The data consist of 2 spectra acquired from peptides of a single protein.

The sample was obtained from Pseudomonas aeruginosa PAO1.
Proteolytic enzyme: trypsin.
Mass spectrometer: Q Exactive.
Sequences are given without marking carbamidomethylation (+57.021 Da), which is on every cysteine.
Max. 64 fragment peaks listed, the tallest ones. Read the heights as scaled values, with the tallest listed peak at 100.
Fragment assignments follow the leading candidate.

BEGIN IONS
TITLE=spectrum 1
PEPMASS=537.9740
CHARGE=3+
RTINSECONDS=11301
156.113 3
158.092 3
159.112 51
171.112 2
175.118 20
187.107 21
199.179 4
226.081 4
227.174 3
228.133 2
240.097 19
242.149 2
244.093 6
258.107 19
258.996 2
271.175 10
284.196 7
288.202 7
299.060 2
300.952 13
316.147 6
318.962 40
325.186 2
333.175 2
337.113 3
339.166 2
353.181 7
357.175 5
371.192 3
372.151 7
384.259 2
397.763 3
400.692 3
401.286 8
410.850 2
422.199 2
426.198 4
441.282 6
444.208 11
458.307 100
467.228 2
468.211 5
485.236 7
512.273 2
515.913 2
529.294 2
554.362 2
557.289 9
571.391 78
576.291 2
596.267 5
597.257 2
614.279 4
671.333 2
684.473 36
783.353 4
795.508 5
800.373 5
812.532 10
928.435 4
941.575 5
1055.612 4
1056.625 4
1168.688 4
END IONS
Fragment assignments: 158.092 y1-NH3, 159.112 a2, 171.112 internal-LG, 175.118 y1, 187.107 b2, 199.179 internal-LL-CO, 226.081 internal-NE-H2O, 227.174 internal-LL, 228.133 internal-LN, 240.097 internal-EQ-H2O, 242.149 internal-QL, 244.093 internal-NE, 258.107 internal-EQ, 271.175 y2-NH3, 284.196 internal-LLG, 288.202 y2, 316.147 b3, 339.166 internal-VEQ-H2O, 353.181 internal-EQL-H2O, 357.175 internal-VEQ, 371.192 internal-EQL, 372.151 internal-NEQ, 384.259 y3-NH3, 401.286 y3, 426.198 b4-H2O, 441.282 y4-NH3, 444.208 b4, 458.307 y4, 485.236 internal-EQLN, 529.294 a5, 554.362 y5-NH3, 557.289 b5, 571.391 y5, 671.333 b6, 684.473 y6, 783.353 b7-NH3, 795.508 y7-NH3, 800.373 b7, 812.532 y7, 928.435 b8, 941.575 y8, 1055.612 y9, 1056.625 y9 isotope
Possible sequences: {"SVEQLNEQLLGLLR": "almost certain"}

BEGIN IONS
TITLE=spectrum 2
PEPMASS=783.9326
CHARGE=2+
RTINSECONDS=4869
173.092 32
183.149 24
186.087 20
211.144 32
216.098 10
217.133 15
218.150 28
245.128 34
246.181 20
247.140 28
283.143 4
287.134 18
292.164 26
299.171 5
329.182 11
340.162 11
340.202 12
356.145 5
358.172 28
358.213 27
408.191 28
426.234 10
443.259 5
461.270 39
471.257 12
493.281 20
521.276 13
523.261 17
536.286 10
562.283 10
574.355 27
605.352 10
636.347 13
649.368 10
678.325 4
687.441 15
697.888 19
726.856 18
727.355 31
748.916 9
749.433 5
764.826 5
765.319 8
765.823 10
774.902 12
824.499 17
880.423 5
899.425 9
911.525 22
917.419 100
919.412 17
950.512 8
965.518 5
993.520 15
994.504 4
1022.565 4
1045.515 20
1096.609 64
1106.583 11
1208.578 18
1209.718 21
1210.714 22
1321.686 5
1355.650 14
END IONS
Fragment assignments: 173.092 b2, 246.181 y2, 287.134 internal-TGQ, 299.171 internal-GQL, 329.182 internal-LSQ, 340.162 b4-H2O, 358.172 b4, 443.259 y4-H2O, 461.270 y4, 471.257 b5, 574.355 y5, 605.352 y11^2+, 687.441 y6, 697.888 y13^2+, 824.499 y7, 880.423 b9, 911.525 y8, 965.518 a10, 993.520 b10, 1022.565 y9-NH3, 1096.609 y10, 1106.583 b11, 1321.686 b13
Possible sequences: {"ATGQLGQSHLLSQVK": "almost certain"}
Another precursor seems to contribute: LPFYKPEEGSAEAK, charge 2, m/z 783.39; its peaks: 211.144 b2, 218.150 y2, 358.213 b3, 521.276 b4, 562.283 y6, 649.368 b5, 917.419 y9, 1045.515 y10, 1208.578 y11, 1355.650 y12

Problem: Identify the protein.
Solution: Large ribosomal subunit protein uL29 (rpmC, Q9HWE3).

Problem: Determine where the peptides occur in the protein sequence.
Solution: SVEQLNEQLLGLLR (10-23), ATGQLGQSHLLSQVK (33-47).

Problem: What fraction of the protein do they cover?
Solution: They account for 29 of the protein's 63 residues (46%).